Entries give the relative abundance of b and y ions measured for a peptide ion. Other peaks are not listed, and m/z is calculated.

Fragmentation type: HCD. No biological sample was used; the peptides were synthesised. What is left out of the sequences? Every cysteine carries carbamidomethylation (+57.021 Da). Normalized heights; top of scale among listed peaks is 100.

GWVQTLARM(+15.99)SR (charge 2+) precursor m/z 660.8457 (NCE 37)
  175.119 <38> [y1]
  244.108 <100> [b2]
  262.151 <9> [y2]
  343.176 <14> [b3]
  375.208 <1> [y6(2+)]
  409.186 <2> [y3]
  471.235 <2> [b4]
  539.295 <2> [y9(2+)]
  572.283 <3> [b5]
  636.325 <2> [y5]
  756.404 <1> [b7]
  850.456 <1> [y7]
  912.505 <4> [b8]
  978.515 <1> [y8]

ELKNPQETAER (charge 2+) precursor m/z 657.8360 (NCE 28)
  175.119 <4> [y1]
  243.134 <2> [b2]
  304.162 <1> [y2]
  371.229 <7> [b3]
  375.199 <2> [y3]
  415.704 <5> [y7(2+)]
  472.725 <4> [y8(2+)]
  476.246 <7> [y4]
  485.272 <25> [b4]
  536.773 <39> [y9(2+)]
  593.315 <13> [y10(2+)]
  605.289 <5> [y5]
  710.383 <1> [b6]
  733.348 <3> [y6]
  830.400 <100> [y7]
  839.426 <1> [b7]
  944.443 <50> [y8]
  1072.538 <6> [y9]
  1140.553 <1> [b10]

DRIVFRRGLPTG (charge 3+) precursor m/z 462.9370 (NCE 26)
  272.135 <21> [b2]
  274.140 <80> [y3]
  394.232 <20> [b6(2+)]
  472.283 <35> [b7(2+)]
  500.794 <15> [b8(2+)]
  501.796 <28> [y9(2+)]
  557.336 <28> [b9(2+)]
  558.338 <100> [y10(2+)]
  600.346 <15> [y6]

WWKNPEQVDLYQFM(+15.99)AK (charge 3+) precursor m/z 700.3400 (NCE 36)
  147.113 <29> [y1]
  183.096 <3> [y3(2+)]
  218.150 <40> [y2]
  365.185 <65> [y3]
  373.166 <41> [b2]
  421.203 <14> [b6(2+)]
  485.233 <14> [b7(2+)]
  501.261 <4> [b3]
  512.254 <100> [y4]
  592.280 <7> [b9(2+)]
  615.304 <57> [b4]
  640.312 <64> [y5]
  712.357 <11> [b5]
  803.376 <90> [y6]
  841.399 <18> [b6]
  916.460 <37> [y7]
  969.458 <16> [b7]
  1031.487 <55> [y8]
  1130.555 <19> [y9]
  1183.553 <5> [b9]
  1258.614 <7> [y10]
  1484.709 <5> [y12]

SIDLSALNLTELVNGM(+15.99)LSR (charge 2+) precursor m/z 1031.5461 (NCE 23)
  175.119 <11> [y1]
  201.123 <2> [b2]
  262.151 <16> [y2]
  316.150 <14> [b3]
  375.235 <14> [y3]
  429.234 <11> [b4]
  516.266 <9> [b5]
  522.270 <5> [y4]
  579.292 <35> [y5]
  587.304 <18> [b6]
  693.335 <100> [y6]
  700.388 <21> [b7]
  792.403 <49> [y7]
  814.430 <15> [b8]
  817.433 <6> [y15(2+)]
  873.975 <10> [y16(2+)]
  905.487 <41> [y8]
  927.515 <41> [b9]
  931.488 <12> [y17(2+)]
  1028.562 <14> [b10]
  1034.530 <43> [y9]
  1135.578 <76> [y10]
  1157.605 <14> [b11]
  1248.662 <32> [y11]
  1270.689 <17> [b12]
  1362.705 <54> [y12]
  1369.757 <20> [b13]
  1475.789 <23> [y13]
  1483.800 <7> [b14]
  1546.826 <11> [y14]
  1633.858 <9> [y15]

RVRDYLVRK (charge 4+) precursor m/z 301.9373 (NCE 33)
  147.113 <4> [y1]
  206.643 <9> [b3(2+)]
  256.177 <7> [b2]
  258.187 <1> [y4(2+)]
  264.156 <100> [b4(2+)]
  265.157 <3> [y6(3+)]
  303.214 <8> [y2]
  345.688 <10> [b5(2+)]
  353.545 <1> [b8(3+)]
  402.230 <2> [b6(2+)]
  402.282 <11> [y3]
  515.366 <3> [y4]
  690.368 <1> [b5]

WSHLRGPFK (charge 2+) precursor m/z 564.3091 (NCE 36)
  147.113 <68> [y1]
  274.119 <7> [b2]
  294.181 <6> [y2]
  411.178 <13> [b3]
  427.753 <100> [y7(2+)]
  448.255 <13> [y4]
  471.269 <71> [y8(2+)]
  604.357 <44> [y5]
  680.363 <9> [b5]
  717.441 <81> [y6]
  854.500 <50> [y7]
  941.532 <62> [y8]
  981.505 <11> [b8]

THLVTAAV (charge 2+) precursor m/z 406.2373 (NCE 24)
  118.086 <90> [y1]
  189.123 <38> [y2]
  239.114 <10> [b2]
  260.160 <1> [y3]
  312.179 <4> [b6(2+)]
  347.698 <5> [b7(2+)]
  352.198 <18> [b3]
  361.208 <1> [y4]
  451.266 <17> [b4]
  552.314 <14> [b5]
  623.351 <85> [b6]
  694.388 <100> [b7]

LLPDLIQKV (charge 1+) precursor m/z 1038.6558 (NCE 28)
  246.181 <8> [y2]
  374.240 <16> [y3]
  439.255 <48> [b4]
  487.324 <16> [y4]
  552.339 <57> [b5]
  600.408 <24> [y5]
  665.423 <44> [b6]
  793.482 <29> [b7]
  812.488 <100> [y7]
  921.577 <16> [b8]
  925.572 <7> [y8]

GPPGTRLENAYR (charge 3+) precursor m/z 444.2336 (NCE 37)
  155.081 <22> [b2]
  175.119 <21> [y1]
  252.134 <1> [b3]
  338.182 <2> [y2]
  409.219 <3> [y3]
  461.249 <1> [y7(2+)]
  511.773 <2> [y8(2+)]
  523.262 <8> [y4]
  540.283 <13> [y9(2+)]
  566.305 <1> [b6]
  588.810 <100> [y10(2+)]
  637.336 <2> [y11(2+)]
  652.305 <6> [y5]
  765.389 <9> [y6]

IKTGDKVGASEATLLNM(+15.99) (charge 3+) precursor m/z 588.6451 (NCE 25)
  166.053 <66> [y1]
  242.186 <15> [b2]
  258.145 <1> [b5(2+)]
  280.096 <80> [y2]
  343.234 <2> [b3]
  371.727 <1> [b7(2+)]
  393.180 <13> [y3]
  435.756 <1> [b9(2+)]
  479.272 <1> [b10(2+)]
  506.264 <2> [y4]
  515.282 <3> [b5]
  543.793 <3> [b11(2+)]
  579.312 <9> [b12(2+)]
  607.312 <2> [y5]
  625.326 <1> [y12(2+)]
  629.836 <50> [b13(2+)]
  643.377 <3> [b6]
  686.378 <100> [b14(2+)]
  742.446 <3> [b7]
  742.920 <60> [b15(2+)]
  761.875 <2> [y15(2+)]
  799.941 <33> [b16(2+)]
  825.922 <1> [y16(2+)]
  870.504 <2> [b9]
  957.536 <1> [b10]
  965.461 <1> [y9]
  1086.579 <1> [b11]
  1157.616 <2> [b12]
  1258.664 <2> [b13]
  1371.748 <2> [b14]